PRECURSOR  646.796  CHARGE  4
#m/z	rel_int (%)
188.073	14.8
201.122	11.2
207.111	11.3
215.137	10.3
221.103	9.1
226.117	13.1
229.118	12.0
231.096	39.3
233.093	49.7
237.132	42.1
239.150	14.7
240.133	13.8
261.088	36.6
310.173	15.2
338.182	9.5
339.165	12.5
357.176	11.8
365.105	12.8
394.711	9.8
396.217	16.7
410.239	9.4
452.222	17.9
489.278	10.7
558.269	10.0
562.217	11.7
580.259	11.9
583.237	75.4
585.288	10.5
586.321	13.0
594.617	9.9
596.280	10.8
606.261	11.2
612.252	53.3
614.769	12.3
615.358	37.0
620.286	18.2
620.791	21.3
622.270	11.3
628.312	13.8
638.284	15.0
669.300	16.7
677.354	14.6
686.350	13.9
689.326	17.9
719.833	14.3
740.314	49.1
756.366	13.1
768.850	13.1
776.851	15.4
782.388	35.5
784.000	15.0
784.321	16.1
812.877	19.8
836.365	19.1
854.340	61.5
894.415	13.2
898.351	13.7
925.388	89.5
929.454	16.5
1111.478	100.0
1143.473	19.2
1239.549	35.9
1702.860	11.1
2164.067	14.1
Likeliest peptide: MEWNKEAAANAQKWANQC(cam)NYR at M+1 - 90%
Modifications: carbamidomethylation on C18
Monoisotopic mass: 2582.1543 Da
Explained intensity: 41%
Source protein: Cysteine-rich secretory protein 3 (CRISP3, P54108)
Neutral mass: 2583.155 Da (M+1 peak)
Stretches of unproven order: M1-E2, W3-A9, A11-Q12, Y20-R21
Fragment matches:
338.18  y2
452.22  y3
612.25  y4
740.31  y5
854.34  y6
925.39  y7
1111.48  y8
1239.55  y9
620.29  y9^2
719.83  y11^2
776.85  y12^2
261.09  b2
233.09  a2
620.79  y9^2 13C

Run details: Sampled organism(s): Homo sapiens. Recorded for this sample: material: urine; method: MStern blot, Q Exactive, 75 min gradient, DDA. Protease: trypsin. Fragmentation was carried out by HCD.